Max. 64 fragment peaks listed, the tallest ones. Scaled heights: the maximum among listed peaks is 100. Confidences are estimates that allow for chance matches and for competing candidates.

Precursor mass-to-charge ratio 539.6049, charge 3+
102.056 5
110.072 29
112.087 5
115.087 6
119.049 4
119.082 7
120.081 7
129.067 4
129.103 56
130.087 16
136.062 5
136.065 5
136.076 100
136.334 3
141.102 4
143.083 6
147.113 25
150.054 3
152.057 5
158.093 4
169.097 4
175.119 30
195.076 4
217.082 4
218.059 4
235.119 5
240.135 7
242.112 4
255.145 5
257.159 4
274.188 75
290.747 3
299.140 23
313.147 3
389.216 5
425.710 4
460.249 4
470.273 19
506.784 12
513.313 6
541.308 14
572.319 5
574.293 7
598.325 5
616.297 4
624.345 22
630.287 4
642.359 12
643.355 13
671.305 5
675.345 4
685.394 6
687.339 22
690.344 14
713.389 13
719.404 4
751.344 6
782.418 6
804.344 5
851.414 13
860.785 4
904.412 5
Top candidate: RLEAATASENNADVR 0.99
Mods: none; Molecular formula: C64H109N23O26; Calculated monoisotopic mass: 1615.7914 Da; Mass error: +0.9 ppm; Protein: Signal recognition particle subunit SRP72 (NCU01455, A3RNH7); Position in protein: 409-423; Precursor neutral mass: 1615.793 Da; Residues whose order the peaks leave open: R1-A4, S8-N10
Fragment matches:
mz,ion
102.06,Imm-E
112.09,Imm-R-NH3
158.09,y1-NH3
175.12,y1
257.16,y2-NH3
274.19,y2
389.22,y3
460.25,y4
470.27,b4
513.31,a5
541.31,b5
574.29,y5
624.35,b6-H2O
642.36,b6
671.31,y6-NH3
713.39,b7
782.42,b8-H2O
904.41,y8

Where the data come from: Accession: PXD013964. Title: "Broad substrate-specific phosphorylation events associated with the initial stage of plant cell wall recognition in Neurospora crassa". The sample is from Neurospora crassa. The sample was digested using trypsin. Note that the instrument was Q Exactive.